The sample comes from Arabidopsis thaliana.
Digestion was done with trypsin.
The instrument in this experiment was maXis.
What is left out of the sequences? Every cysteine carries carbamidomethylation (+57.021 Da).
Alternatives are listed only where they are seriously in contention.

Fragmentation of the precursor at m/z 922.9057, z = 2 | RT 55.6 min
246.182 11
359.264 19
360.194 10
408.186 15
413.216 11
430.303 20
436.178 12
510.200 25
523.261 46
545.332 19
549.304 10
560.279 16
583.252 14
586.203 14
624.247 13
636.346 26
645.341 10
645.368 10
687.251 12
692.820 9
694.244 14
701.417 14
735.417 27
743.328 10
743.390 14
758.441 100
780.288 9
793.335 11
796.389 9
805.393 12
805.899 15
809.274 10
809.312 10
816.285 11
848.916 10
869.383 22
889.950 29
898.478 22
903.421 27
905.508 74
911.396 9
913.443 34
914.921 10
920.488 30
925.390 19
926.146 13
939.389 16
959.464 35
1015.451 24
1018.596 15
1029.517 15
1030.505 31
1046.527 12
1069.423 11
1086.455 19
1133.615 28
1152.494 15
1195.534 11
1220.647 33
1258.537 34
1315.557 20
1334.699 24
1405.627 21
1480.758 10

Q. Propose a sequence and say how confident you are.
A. DPEDETEMYVIYANR (near certain)

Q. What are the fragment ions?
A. y3 at 360.194; y4 at 523.261; b5 at 586.203; y5 at 636.346; b6 at 687.251; y6 at 735.417; y12-H2O²⁺ at 743.328; b7 at 816.285; y7 at 898.478; y8 at 1029.517
Probable second peptide in the scan: FSQM[Oxidation]NSDLFGGVDAIVK (2+, m/z 922.45): y2 at 246.182; y3 at 359.264; y4 at 430.303; b4 at 510.200; y5 at 545.332; b5 at 624.247; y7 at 701.417; y8 at 758.441; y9 at 905.508; b8 at 939.389; y10 at 1018.596; b9 at 1086.455; y11 at 1133.615; y12 at 1220.647; y13 at 1334.699